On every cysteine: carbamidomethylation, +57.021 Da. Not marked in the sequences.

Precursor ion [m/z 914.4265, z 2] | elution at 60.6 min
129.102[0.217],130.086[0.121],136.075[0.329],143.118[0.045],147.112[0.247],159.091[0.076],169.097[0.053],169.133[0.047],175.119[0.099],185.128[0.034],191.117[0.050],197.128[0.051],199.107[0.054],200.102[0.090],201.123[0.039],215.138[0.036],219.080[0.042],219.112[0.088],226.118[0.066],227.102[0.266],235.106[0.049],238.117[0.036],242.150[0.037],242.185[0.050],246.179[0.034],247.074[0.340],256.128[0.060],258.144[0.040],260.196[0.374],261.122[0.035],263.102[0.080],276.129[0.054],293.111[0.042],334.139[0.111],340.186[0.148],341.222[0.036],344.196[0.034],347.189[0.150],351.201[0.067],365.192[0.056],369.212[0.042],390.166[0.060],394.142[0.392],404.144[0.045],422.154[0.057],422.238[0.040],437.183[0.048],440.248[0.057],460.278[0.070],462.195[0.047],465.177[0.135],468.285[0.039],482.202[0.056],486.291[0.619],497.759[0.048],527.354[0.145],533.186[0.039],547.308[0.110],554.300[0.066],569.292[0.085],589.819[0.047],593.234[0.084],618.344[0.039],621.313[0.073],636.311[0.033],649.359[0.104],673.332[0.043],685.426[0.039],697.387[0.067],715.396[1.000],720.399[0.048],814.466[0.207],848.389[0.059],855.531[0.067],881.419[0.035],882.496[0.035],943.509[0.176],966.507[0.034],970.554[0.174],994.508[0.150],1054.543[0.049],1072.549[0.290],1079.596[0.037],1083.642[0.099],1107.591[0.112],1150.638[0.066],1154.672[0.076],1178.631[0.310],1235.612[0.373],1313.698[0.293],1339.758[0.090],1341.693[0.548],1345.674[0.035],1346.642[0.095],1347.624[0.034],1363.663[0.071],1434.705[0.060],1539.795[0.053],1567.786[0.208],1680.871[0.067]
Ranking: {"MDFAQYEEVPASIAEK": "99%"}
Modified residues: none
Elemental formula: C81H122N18O28S
Calculated monoisotopic mass: 1826.8397 Da
Backbone bonds with an ion: 13 of 15
Precursor neutral mass: 1826.838 Da
Explained peaks: 129.10 [y(1)-18], 130.09 [y(1)-17], 136.08 [immonium Y], 147.11 [y(1)], 219.08 [a(2)], 238.12 [PAS-18 internal], 247.07 [b(2)], 256.13 [PAS internal], 258.14 [y(2)-18], 334.14 [DFA internal], 347.19 [y(3)], 369.21 [PASI internal], 394.14 [b(3)], 404.14 [YEE-18 internal], 422.15 [YEE internal], 437.18 [a(4)], 440.25 [PASIA internal], 460.28 [y(4)], 462.20 [DFAQ internal], 465.18 [b(4)], 547.31 [y(5)], 569.29 [PASIAE internal], 593.23 [b(5)], 618.34 [y(6)], 673.33 [y(12)-18^2], 697.39 [y(7)-18], 715.40 [y(7)], 814.47 [y(8)], 943.51 [y(9)], 1054.54 [y(10)-18], 1072.55 [y(10)], 1235.61 [y(11)], 1346.64 [y(12)-17], 1363.66 [y(12)], 1434.71 [y(13)]

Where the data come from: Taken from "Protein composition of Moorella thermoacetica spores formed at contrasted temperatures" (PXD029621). This sample is of Moorella thermoacetica ATCC 39073 origin. Experimental condition: strain: ATCC 39073; material: spores; treatment: sporulation at 55 °C; medium: meat liver agar; extract: total spore protein extract. Digestion protease: trypsin. Acquisition: HCD on Exactive Plus.